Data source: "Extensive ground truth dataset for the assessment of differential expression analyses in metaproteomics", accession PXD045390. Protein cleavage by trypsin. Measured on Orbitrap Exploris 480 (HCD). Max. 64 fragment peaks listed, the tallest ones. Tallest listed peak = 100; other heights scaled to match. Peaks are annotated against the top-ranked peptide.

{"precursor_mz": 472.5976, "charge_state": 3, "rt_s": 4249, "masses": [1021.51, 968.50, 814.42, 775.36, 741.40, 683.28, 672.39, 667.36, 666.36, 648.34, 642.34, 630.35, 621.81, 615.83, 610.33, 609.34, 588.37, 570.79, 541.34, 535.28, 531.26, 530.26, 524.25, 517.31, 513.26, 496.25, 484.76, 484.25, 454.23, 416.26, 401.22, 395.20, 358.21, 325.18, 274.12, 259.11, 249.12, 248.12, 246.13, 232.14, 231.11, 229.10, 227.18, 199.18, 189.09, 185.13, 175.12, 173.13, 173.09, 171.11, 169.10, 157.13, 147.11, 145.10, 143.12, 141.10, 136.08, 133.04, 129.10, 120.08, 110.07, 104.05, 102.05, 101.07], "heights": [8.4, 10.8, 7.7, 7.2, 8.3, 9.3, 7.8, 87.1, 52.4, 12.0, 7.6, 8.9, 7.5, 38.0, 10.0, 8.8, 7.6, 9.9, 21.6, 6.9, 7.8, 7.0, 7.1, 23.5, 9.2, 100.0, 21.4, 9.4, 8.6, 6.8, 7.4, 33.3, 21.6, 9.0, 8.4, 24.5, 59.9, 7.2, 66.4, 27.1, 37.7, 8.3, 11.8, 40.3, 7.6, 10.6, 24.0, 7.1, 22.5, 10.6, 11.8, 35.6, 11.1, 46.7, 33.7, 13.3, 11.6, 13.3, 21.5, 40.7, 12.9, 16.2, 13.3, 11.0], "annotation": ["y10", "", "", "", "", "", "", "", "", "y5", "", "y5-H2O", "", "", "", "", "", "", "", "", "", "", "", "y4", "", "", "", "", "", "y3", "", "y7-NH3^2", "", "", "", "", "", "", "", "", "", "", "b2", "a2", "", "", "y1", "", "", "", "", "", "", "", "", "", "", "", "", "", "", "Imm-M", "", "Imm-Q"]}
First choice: LIPAGTGGTMTQIR (fairly high, 90%)
Mods: none
Chemical formula: C60H106N18O19S
Mass error: +7.6 ppm
Share of listed intensity explained: 15%
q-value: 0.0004